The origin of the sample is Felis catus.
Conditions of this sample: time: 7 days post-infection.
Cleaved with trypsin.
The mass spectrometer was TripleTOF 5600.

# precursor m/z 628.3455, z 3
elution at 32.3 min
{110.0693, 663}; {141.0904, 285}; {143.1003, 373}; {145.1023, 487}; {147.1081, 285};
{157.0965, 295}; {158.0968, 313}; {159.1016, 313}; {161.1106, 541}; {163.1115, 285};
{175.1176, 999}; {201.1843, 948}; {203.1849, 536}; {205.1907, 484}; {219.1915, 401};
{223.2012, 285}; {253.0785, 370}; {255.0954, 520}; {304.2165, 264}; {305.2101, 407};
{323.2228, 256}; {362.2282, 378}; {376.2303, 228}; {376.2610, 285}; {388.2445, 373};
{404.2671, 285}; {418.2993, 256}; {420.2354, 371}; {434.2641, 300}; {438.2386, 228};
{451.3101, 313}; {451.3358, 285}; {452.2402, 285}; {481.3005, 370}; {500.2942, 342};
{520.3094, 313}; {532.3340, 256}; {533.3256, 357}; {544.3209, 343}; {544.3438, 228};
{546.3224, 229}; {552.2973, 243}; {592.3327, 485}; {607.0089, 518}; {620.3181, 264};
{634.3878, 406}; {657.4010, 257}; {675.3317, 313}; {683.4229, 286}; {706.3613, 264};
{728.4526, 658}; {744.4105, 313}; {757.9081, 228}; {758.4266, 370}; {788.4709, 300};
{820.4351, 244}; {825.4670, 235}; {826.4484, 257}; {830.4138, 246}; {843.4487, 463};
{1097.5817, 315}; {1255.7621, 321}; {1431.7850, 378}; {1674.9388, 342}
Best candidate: (+304.21)-M(+15.99)FGIDRDAIAQAVR, 90%
Modified residues: an iTRAQ 8-plex tag on the N-terminus and oxidation on M1
Molecular formula: C74[13C]7H135N24[15N]O24S
Monoisotopic mass: 1882.0038 Da
Intensity explained: 20%
Bonds covered: 6 of 13
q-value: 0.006
Ions assigned: 175.1176 y1+; 544.3209 y5+; 657.4010 y6+; 728.4526 y7+; 500.2942 y9++; 1431.7850 y13+; 452.2402 b1+; 825.4670 y8-H2O+; 826.4484 y8-NH3+; 1097.5817 y10-NH3+; 607.0089 parent-CH4SO+++